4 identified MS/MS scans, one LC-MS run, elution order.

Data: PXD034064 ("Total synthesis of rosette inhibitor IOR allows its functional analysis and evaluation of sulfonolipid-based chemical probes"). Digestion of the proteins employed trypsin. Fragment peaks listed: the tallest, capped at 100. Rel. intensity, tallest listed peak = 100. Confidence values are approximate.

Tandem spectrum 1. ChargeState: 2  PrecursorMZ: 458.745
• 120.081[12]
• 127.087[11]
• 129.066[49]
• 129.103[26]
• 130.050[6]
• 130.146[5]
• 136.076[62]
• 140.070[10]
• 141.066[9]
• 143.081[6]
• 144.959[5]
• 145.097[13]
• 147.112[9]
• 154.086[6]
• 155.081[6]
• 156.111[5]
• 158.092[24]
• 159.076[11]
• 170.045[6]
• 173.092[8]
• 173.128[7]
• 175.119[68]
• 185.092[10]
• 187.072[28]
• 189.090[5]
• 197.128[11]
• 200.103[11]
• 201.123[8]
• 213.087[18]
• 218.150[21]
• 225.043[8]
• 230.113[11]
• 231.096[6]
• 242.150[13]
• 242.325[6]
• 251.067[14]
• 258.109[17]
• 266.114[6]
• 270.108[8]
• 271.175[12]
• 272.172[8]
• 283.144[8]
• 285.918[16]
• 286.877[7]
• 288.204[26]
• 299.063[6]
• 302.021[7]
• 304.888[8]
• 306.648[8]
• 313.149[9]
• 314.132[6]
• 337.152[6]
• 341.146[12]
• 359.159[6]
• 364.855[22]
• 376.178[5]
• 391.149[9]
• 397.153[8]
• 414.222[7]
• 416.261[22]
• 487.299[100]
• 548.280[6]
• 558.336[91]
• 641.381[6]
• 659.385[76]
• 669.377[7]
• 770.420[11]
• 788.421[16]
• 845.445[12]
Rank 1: AGETAAQLR
Match confidence: 99%
Mods: none | Cleavages seen: 8 of 8 | Order not fixed by the main ion series: none
Fragment assignments: 175.119 y1, 288.204 y2, 416.261 y3, 487.299 y4, 558.336 y5, 659.385 y6, 788.421 y7, 845.445 y8, 129.066 b2, 258.109 b3, 359.159 b4, 158.092 y1-NH3, 271.175 y2-NH3, 770.420 y7-H2O, 414.222 y8-H2O^2+, 341.146 b4-H2O, 230.113 a3, 143.081 internal AA, 145.097 internal TA-CO, 155.081 internal TA-H2O, 159.076 internal GE-CO, 173.092 internal TA, 187.072 internal GE, 200.103 internal AQ, 213.087 internal ET-H2O, 231.096 internal ET, 242.150 internal QL

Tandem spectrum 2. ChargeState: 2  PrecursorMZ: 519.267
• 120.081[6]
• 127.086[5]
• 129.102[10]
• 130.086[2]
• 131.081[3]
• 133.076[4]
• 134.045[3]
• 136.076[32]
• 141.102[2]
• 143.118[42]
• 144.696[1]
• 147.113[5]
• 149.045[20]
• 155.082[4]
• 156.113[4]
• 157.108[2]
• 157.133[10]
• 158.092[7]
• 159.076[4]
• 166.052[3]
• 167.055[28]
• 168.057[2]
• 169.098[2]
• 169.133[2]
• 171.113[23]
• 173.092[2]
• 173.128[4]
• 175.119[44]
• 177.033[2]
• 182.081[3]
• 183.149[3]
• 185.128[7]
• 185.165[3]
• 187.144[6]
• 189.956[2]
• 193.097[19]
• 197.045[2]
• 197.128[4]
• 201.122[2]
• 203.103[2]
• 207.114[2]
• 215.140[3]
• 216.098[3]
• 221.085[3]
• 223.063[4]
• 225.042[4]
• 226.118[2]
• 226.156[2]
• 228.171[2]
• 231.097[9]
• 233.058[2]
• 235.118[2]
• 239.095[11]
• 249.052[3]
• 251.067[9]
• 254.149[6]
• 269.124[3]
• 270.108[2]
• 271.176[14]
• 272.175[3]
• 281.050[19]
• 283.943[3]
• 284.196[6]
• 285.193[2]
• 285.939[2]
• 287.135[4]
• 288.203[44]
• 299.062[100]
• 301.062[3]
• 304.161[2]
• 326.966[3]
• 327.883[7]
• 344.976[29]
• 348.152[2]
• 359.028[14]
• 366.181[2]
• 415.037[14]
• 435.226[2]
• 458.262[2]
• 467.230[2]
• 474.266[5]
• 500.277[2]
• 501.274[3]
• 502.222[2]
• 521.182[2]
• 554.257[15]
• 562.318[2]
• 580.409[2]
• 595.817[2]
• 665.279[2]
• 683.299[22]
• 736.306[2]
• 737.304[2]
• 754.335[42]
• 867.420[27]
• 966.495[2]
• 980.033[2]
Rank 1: AVIAESYER
Match confidence: 99%
Mods: none | Cleavages seen: 8 of 8 | Order not fixed by the main ion series: none
Fragment assignments: 175.119 y1, 304.161 y2, 467.230 y3, 554.257 y4, 683.299 y5, 754.335 y6, 867.420 y7, 966.495 y8, 171.113 b2, 284.196 b3, 157.108 y1-H2O, 158.092 y1-NH3, 287.135 y2-NH3, 737.304 y6-NH3, 143.118 a2, 136.076 imm(Y)

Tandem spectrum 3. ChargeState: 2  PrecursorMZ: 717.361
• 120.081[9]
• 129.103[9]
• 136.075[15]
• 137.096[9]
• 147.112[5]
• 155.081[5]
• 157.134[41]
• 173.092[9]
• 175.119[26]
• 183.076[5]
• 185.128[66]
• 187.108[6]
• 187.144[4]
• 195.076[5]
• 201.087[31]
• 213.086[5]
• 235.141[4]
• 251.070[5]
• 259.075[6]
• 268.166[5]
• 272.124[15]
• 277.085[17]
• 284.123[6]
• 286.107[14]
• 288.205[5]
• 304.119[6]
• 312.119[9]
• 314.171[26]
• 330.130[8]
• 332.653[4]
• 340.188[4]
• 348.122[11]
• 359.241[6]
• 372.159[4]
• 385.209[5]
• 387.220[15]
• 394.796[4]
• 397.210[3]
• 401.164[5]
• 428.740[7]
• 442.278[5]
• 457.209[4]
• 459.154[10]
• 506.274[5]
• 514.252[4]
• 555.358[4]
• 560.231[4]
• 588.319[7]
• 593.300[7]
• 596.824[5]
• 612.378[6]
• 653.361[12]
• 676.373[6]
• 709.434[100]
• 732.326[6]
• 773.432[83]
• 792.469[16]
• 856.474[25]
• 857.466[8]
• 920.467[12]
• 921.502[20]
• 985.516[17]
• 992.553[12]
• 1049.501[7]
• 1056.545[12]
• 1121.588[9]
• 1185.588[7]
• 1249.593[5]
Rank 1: LAEAEM(+15.99)PGLM(+15.99)ALR
Match confidence: 99%
Mods: oxidation on M6 and oxidation on M10 | Cleavages seen: 10 of 12 | Order not fixed by the main ion series: L1-A2, G8-L9
Fragment assignments: 175.119 y1, 288.205 y2, 359.241 y3, 506.274 y4, 676.373 y6, 773.432 y7, 387.220 y7^2+, 920.467 y8, 1049.501 y9, 1249.593 y11, 185.128 b2, 314.171 b3, 385.209 b4, 514.252 b5, 442.278 y4-CH4SO, 555.358 y5-CH4SO, 612.378 y6-CH4SO, 709.434 y7-CH4SO, 856.474 y8-CH4SO, 985.516 y9-CH4SO, 1056.545 y10-CH4SO, 1185.588 y11-CH4SO, 157.134 a2, 268.166 internal PGL, 272.124 internal AEA, 312.119 internal EAE-H2O, 330.130 internal EAE, 348.122 internal AEM(+15.99), 401.164 internal AEAE

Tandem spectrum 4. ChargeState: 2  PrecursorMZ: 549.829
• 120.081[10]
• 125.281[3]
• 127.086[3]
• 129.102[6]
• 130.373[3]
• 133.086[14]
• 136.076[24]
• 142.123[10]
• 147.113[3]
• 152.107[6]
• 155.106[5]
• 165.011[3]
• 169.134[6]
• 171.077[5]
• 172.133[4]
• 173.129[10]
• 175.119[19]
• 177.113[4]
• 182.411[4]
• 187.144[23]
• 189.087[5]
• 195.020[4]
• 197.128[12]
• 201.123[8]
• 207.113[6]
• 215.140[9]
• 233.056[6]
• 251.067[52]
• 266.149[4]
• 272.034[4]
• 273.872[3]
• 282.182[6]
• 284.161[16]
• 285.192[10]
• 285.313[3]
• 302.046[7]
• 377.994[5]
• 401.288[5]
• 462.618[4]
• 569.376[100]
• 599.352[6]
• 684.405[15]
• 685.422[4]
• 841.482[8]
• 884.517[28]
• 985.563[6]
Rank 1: LTSLDPALIR
Match confidence: 99%
Mods: none | Cleavages seen: 6 of 9 | Order not fixed by the main ion series: S3-L4, P6-A7
Fragment assignments: 175.119 y1, 401.288 y3, 569.376 y5, 285.192 y5^2+, 684.405 y6, 884.517 y8, 985.563 y9, 215.140 b2, 197.128 b2-H2O, 284.161 b3-H2O, 187.144 a2, 171.077 internal TS-H2O, 173.129 internal SL-CO, 189.087 internal TS, 201.123 internal SL, 282.182 internal PAL